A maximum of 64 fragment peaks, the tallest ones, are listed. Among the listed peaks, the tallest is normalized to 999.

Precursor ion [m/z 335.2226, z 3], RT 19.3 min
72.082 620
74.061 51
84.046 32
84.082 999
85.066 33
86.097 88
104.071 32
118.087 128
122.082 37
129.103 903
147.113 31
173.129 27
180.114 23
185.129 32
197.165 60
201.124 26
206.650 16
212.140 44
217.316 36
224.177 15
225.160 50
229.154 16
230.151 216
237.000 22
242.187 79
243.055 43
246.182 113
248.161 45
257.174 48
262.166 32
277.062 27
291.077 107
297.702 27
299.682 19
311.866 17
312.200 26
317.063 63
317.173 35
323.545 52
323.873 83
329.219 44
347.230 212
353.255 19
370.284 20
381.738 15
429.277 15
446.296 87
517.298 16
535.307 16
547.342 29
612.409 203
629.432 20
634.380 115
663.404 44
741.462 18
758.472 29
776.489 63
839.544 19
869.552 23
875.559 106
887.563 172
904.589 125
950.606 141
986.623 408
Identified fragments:
* 118.087 = y1 +V
* 246.182 = y2 +K
* 347.230 = y3 +T
* 446.296 = y4 +V
* 547.342 = y5 +T
* 634.380 = y6 +S
* 381.738 = y7²⁺ +K
* 875.559 = y8 +L
* 242.187 = b2 +KL
* 370.284 = b3 +K
* 329.219 = b6²⁺ +STV
* 758.472 = b7 +T
* 229.154 = y2-NH3
* 429.277 = y4-NH3
* 224.177 = b2-H2O
* 225.160 = b2-NH3
* 353.255 = b3-NH3
* 741.462 = b7-NH3
* 869.552 = b8-NH3
* 72.082 = imm. V
* 74.061 = imm. T
* 84.082 = imm. K-NH3
* 86.097 = imm. L/I
Putative peptide: KLKSTVTKV, probability 0.99
Mods: none
Molecular formula: C45H86N12O13
Calculated mass: 1002.6437 Da
Precursor mass error: +2.2 ppm
Explained intensity: 46%
Backbone bonds with an ion: 8 of 8
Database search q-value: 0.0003
Taxon: Homo sapiens
Precursor neutral mass: 1002.646 Da

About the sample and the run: Source species: Homo sapiens. Sample conditions: extract: MHC class I immunoprecipitated peptides. Enzyme field: none; sample not digested. The peptides were measured on orbitrap.